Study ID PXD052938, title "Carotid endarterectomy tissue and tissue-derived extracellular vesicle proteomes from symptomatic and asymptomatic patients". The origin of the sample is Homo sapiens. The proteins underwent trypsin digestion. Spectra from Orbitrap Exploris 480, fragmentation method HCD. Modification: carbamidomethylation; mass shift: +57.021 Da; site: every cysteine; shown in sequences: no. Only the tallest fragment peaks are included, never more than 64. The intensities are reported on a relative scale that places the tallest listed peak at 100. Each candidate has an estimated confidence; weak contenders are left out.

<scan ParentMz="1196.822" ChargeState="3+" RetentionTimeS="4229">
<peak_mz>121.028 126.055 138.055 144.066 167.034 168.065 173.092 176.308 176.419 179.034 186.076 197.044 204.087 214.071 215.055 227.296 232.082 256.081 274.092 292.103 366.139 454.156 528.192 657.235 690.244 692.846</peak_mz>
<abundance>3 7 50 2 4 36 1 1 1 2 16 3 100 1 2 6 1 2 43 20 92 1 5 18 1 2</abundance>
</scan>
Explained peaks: none
Candidate: unknown